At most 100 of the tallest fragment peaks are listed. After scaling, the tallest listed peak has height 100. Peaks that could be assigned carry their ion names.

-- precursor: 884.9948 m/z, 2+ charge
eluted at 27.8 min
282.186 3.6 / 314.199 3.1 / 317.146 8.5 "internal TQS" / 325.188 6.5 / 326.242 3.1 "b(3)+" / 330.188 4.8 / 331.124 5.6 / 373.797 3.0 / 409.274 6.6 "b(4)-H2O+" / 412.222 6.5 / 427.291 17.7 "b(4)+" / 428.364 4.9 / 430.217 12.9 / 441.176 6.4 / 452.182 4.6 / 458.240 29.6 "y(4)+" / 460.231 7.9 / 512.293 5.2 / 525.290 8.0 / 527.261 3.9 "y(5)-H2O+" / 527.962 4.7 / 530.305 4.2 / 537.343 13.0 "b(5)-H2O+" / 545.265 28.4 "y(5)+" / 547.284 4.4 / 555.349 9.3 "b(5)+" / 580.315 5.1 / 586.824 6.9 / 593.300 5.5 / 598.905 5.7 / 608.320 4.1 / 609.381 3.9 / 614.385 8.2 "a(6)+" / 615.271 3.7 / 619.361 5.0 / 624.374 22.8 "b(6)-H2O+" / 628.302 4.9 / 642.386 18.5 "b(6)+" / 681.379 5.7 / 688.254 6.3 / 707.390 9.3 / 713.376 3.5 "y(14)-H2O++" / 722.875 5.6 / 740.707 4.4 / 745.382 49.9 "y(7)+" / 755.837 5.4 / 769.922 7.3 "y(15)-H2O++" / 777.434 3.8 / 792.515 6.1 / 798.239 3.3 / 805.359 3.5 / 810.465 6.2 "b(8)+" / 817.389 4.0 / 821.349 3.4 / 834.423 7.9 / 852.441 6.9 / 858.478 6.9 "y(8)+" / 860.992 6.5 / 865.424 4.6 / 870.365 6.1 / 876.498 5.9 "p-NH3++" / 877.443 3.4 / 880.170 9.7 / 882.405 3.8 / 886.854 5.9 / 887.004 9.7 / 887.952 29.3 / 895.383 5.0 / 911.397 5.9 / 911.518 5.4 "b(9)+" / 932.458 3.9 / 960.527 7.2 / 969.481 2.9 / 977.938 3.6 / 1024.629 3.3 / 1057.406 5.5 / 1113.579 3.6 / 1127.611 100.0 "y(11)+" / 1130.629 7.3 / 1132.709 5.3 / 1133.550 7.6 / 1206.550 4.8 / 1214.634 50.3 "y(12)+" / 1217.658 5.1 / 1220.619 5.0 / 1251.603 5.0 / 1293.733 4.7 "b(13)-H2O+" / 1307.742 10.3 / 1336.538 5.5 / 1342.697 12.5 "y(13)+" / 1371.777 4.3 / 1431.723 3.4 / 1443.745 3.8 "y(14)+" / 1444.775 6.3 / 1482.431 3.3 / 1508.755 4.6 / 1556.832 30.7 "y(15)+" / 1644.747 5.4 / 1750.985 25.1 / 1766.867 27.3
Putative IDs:
1. IVLTQSPATLSLSPGER, probability 0.99
Mods: none
Calculated monoisotopic mass: 1767.9731 Da
Precursor mass error: +1.1 ppm
Explained intensity: 49%
Cleavages seen: 10 of 16
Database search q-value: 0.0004
Precursor neutral mass: 1767.975 Da
Residues the ladder does not order: I1-V2, P7-A8, S11-L12, P14-R17

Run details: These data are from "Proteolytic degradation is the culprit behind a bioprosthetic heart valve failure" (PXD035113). Organism of origin: Homo sapiens. Leaflet tissue homogenised in T-PER with protease inhibitors, acetone precipitation, urea, DTT/iodoacetamide, trypsin digestion, C18 ZipTip desalting; nanoUHPLC C18 (Bruker Fifteen column), timsTOF Pro DDA-PASEF, positive mode. Proteolysis: trypsin.